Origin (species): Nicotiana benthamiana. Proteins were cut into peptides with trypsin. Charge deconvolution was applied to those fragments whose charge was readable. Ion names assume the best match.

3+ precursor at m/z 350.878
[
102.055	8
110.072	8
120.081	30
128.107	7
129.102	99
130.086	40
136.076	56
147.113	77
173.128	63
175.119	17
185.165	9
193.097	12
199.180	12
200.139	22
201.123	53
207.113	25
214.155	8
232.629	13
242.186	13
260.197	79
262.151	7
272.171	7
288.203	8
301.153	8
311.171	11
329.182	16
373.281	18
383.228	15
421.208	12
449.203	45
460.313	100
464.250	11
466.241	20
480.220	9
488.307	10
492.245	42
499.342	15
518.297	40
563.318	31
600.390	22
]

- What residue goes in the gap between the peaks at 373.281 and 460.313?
  The separation is 87.032, consistent with serine (S) at residue mass 87.032.

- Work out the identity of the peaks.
  y1 = 147.113; y2 = 260.197; y3 = 373.281; y4 = 460.313; b2 = 200.139; b3 = 329.182; b4 = 492.245; y1-H2O = 129.102; y1-NH3 = 130.086; y2-H2O = 242.186; b3-H2O = 311.171; a4 = 464.250; internal SL-CO = 173.128; internal SL = 201.123; internal KEY = 421.208; E immonium = 102.055; Y immonium = 136.076

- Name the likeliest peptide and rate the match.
  - AKEYVSLLK - 99%

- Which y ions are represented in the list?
  y1, y2, y3 and y4.